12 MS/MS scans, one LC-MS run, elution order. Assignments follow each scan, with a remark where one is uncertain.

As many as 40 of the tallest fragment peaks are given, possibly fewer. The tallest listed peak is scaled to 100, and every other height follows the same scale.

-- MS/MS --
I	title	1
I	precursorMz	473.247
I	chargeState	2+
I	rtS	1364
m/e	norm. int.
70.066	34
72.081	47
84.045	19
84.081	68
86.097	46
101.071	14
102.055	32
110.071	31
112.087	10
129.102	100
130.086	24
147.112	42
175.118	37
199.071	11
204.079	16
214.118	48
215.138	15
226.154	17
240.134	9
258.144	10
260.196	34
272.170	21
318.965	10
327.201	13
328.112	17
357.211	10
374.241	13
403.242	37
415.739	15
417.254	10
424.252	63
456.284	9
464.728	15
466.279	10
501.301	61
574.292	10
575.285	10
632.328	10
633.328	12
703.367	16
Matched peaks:
147.112,y(1) +K
501.301,y(4) +PKE
129.102,y(1)-H2O
130.086,y(1)-NH3
258.144,y(2)-H2O
199.071,b(2)-H2O
328.112,b(3)-H2O
102.055,a(1)
464.728,p-NH3++
70.066,Imm-P
72.081,Imm-V
84.045,Imm-E-H2O
84.081,Imm-K-NH3
Possible sequences:
  ESEVPKEK | 0.90
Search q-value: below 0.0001

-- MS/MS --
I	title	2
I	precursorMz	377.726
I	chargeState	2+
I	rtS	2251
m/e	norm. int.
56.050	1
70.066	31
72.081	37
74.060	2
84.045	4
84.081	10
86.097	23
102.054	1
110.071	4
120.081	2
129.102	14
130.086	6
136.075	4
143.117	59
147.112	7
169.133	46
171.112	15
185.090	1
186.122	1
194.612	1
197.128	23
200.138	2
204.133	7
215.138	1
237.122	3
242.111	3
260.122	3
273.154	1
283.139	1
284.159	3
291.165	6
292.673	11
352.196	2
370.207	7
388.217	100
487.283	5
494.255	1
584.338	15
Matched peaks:
147.112,y(1) +K
204.133,y(2) +G
291.165,y(3) +S
388.217,y(4) +P
194.612,y(4)++
487.283,y(5) +V
584.338,y(6) +P
292.673,y(6)++
171.112,b(2) +AV
129.102,y(1)-H2O
130.086,y(1)-NH3
186.122,y(2)-H2O
273.154,y(3)-H2O
370.207,y(4)-H2O
284.159,y(6)-NH3++
143.117,a(2)
169.133,internal VP-CO
185.090,internal PS
197.128,internal VP
242.111,internal PSG
70.066,Imm-P
72.081,Imm-V
84.081,Imm-K-NH3
Possible sequences:
  AVPVPSGK | 0.99
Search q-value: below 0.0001 | Protein match: G protein-regulated inducer of neurite outgrowth 1 (GPRIN1, H9FPJ5) | Location: 581-588 | Protein's organism: Macaca mulatta

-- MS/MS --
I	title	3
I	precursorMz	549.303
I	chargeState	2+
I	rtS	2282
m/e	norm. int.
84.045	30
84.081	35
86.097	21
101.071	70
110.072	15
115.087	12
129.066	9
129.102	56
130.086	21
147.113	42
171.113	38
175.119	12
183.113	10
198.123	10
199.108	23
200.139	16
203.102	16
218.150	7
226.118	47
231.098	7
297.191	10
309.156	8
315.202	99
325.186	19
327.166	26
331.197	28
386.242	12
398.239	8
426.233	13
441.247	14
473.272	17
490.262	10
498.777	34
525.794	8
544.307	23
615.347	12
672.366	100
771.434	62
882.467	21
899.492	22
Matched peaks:
147.113,y(1) +K
218.150,y(2) +A
315.202,y(3) +P
386.242,y(4) +A
473.272,y(5) +S
544.307,y(6) +A
615.347,y(7) +A
672.366,y(8) +G
771.434,y(9) +V
899.492,y(10) +Q
498.777,y(11)++ +P
199.108,b(2) +TP
327.166,b(3) +Q
426.233,b(4) +V
129.102,y(1)-H2O
130.086,y(1)-NH3
200.139,y(2)-H2O
297.191,y(3)-H2O
882.467,y(10)-NH3
441.247,y(10)-H2O++
490.262,y(11)-NH3++
309.156,b(3)-H2O
171.113,a(2)
398.239,a(4)
129.066,internal GA
198.123,internal PQ-CO
226.118,internal PQ
325.186,internal PQV
84.045,Imm-Q-NH3
84.081,Imm-K-NH3
101.071,Imm-Q
Possible sequences:
  TPQVGAASAPAK | 0.99
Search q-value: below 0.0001

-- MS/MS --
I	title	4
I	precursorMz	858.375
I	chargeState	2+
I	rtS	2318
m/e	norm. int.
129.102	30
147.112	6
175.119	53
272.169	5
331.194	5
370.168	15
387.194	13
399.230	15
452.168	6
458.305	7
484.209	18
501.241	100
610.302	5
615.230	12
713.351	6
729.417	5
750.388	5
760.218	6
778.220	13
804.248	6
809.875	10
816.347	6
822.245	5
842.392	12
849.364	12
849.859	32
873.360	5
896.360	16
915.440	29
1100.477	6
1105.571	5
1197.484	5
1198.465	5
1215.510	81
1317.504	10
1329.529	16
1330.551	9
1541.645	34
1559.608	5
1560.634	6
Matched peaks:
175.119,y(1) +R
387.194,y(3) +PD
501.241,y(4) +N
1317.504,y(11)
1559.608,y(13) +LE
399.230,b(3) +RLE
713.351,b(6) +GQE
842.392,b(7) +E
1100.477,b(9) +EE
1215.510,b(10) +D
1329.529,b(11) +N
1541.645,b(13) +PD
370.168,y(3)-NH3
484.209,y(4)-NH3
1197.484,b(10)-H2O
1198.465,b(10)-NH3
849.364,p-H2O++
849.859,p-NH3++
Possible sequences:
  RLEGQEEEEDNPDR | 0.99
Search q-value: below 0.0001

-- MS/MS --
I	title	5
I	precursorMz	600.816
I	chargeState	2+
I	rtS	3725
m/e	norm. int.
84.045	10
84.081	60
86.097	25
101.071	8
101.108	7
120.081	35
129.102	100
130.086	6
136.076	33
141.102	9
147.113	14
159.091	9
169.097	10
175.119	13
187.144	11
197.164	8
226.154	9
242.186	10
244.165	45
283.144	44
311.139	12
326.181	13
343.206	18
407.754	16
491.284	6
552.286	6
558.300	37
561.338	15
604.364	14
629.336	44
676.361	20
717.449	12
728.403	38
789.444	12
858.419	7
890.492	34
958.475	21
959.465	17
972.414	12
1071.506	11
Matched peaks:
147.113,y(1) +K
561.338,y(5)
676.361,y(6) +D
789.444,y(7) +I
890.492,y(8) +T
311.139,b(2) +FY
129.102,y(1)-H2O
130.086,y(1)-NH3
283.144,a(2)
84.045,Imm-Q-NH3
84.081,Imm-K-NH3
86.097,Imm-L/I
101.071,Imm-Q
101.108,Imm-K
120.081,Imm-F
136.076,Imm-Y
Possible sequences:
  FYTIDTGQKK | 0.99
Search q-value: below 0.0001

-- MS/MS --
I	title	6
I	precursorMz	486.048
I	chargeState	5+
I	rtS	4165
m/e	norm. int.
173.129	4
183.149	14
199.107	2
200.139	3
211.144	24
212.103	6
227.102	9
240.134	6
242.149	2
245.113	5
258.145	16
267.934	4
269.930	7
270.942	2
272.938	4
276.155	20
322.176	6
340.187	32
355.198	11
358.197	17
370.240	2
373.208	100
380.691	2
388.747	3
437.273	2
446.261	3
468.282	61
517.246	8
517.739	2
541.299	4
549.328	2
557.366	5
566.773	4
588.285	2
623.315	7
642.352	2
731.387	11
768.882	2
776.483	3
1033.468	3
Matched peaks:
446.261,y(4)
768.882,y(13)++
623.315,y(16)+++ +ETT
588.285,y(10)-H2O++
541.299,b(5)-H2O
Possible sequences:
  ESTKIETTTEIHSEKEHPTTK | 0.60

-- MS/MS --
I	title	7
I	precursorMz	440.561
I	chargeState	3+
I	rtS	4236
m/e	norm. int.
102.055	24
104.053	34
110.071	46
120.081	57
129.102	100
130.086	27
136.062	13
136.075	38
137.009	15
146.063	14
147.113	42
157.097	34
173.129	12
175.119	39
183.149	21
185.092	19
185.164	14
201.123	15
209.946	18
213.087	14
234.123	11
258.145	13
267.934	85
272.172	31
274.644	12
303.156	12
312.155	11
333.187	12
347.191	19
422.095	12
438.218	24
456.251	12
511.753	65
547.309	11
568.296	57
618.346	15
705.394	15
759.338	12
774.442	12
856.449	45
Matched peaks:
175.119,y(1) +R
333.187,y(3) +SA
438.218,y(8)++
511.753,y(9)++ +F
568.296,y(10)++ +L
185.092,b(2) +SP
759.338,y(7)-NH3
157.097,a(2)
120.081,Imm-F
Possible sequences:
  SPLFVGDRDSAR | 0.90
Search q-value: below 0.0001

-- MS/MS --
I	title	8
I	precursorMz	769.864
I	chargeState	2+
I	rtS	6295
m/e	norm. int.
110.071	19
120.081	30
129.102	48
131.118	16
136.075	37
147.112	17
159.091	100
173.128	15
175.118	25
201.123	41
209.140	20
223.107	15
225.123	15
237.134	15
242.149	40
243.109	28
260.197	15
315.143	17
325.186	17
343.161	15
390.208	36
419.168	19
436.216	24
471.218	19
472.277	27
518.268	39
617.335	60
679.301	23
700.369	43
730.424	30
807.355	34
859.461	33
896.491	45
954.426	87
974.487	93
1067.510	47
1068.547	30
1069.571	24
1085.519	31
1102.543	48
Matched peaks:
175.118,y(1) +R
390.208,y(4) +GTG
518.268,y(5) +Q
617.335,y(6) +V
730.424,y(7) +I
859.461,y(8) +E
974.487,y(9) +D
1102.543,y(10) +Q
1085.519,y(10)-NH3
419.168,b(3)-H2O
223.107,a(2)
315.143,internal WQ
136.075,Imm-Y
159.091,Imm-W
Possible sequences:
  YSWQDEIVQGTGR | 0.99
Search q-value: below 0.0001 | Protein match: Synemin (SYNM, F7C3M5) | Location: 863-875 | Protein's organism: Macaca mulatta

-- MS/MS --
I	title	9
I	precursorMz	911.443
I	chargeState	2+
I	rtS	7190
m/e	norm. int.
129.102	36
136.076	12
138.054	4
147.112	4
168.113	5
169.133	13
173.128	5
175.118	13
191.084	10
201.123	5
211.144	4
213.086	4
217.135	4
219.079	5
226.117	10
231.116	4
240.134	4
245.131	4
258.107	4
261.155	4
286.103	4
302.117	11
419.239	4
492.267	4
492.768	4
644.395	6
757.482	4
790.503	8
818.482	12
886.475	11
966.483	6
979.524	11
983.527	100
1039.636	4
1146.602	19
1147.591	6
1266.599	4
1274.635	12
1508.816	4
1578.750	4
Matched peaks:
175.118,y(1) +R
419.239,y(3) +FP
886.475,y(7)
983.527,y(8) +P
492.267,y(8)++
245.131,b(2) +LM
217.135,a(2)
191.084,internal MS-CO
219.079,internal MS
226.117,internal PQ
258.107,internal EQ
136.076,Imm-Y
492.768,y(8)++ isotope
Possible sequences:
  LMSSEQYPPQELFPR | 0.99
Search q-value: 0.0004

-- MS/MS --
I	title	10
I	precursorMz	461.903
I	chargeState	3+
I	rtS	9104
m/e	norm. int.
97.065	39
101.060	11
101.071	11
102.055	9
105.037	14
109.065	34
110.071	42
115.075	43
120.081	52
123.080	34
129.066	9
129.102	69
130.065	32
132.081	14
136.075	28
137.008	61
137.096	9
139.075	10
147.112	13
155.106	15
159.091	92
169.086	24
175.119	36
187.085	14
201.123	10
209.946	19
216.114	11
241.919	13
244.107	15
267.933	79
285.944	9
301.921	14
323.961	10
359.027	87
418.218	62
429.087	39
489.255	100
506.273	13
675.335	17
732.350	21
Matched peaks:
175.119,y(1) +R
418.218,y(3) +GW
489.255,y(4) +A
675.335,y(5) +W
732.350,y(6) +G
506.273,b(4)-H2O
101.071,Imm-Q
120.081,Imm-F
159.091,Imm-W
Possible sequences:
  KFFTQGWAGWR | 0.99
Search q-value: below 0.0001

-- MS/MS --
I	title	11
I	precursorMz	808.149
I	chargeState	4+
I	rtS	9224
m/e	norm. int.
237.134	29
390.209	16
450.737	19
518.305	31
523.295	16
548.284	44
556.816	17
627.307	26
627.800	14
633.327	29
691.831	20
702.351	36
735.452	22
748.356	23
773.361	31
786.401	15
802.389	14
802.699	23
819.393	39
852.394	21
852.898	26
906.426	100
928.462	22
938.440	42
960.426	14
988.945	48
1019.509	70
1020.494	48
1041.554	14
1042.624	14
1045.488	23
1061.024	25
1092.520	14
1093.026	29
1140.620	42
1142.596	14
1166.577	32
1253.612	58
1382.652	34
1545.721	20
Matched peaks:
390.209,y(4)
518.305,y(5) +K
633.327,y(6) +D
748.356,y(7) +D
819.393,y(8) +A
906.426,y(9) +S
1019.509,y(10) +L
1166.577,y(11) +F
1253.612,y(12) +S
627.307,y(12)++
1382.652,y(13) +E
691.831,y(13)++
1545.721,y(14) +Y
773.361,y(14)++
852.394,y(16)++ +SA
960.426,y(18)++ +SE
988.945,y(19)++ +G
1045.488,y(20)++ +I
1140.620,b(10)
1093.026,y(21)-H2O++
735.452,b(7)-H3PO4
852.898,y(16)++ isotope
Possible sequences:
  VLSPLRS[Phospho]PPLIGSESAYESFLSADDKASGR | 0.50
  VLS[Phospho]PLRSPPLIGSESAYESFLSADDKASGR | 0.45
Too few site-determining ions to place the modification firmly.

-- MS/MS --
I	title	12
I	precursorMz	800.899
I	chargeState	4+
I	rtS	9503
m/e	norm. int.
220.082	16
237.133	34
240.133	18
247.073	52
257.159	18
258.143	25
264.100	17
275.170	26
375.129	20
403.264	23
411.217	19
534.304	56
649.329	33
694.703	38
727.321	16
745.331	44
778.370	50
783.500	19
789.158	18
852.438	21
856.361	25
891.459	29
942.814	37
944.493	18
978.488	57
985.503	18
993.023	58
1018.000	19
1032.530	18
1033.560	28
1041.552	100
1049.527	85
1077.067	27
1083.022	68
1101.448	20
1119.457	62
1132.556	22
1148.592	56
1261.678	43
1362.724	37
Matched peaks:
275.170,y(2) +QK
403.264,y(3) +K
534.304,y(4) +M
649.329,y(5) +D
778.370,y(6) +E
891.459,y(7) +L
978.488,y(8) +S
1049.527,y(9) +A
1148.592,y(10) +V
1261.678,y(11) +L
1362.724,y(12) +T
852.438,y(15)++ +FGH
944.493,y(17)++ +AL
993.023,y(18)++ +P
1041.552,y(19)++ +P
694.703,y(19)+++
1077.067,y(20)++ +A
942.814,y(26)+++
985.503,y(27)+++ +Q
247.073,b(2) +DM
375.129,b(3) +Q
1119.457,b(10)
257.159,y(2)-H2O
258.143,y(2)-NH3
1101.448,b(10)-H2O
Possible sequences:
  DMQGTEEEKAPPALFGHTLVASLEDMKQK | 0.99
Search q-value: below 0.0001

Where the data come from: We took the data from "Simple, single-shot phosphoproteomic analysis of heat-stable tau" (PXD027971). Organisms in this study: Macaca mulatta and Rattus norvegicus. The sample: material: dorsolateral prefrontal cortex; time: 25.3 years of age; age group: aged; extract: heat-stable fraction, total lysate (unenriched). Protease used: trypsin. These spectra were measured on Q Exactive.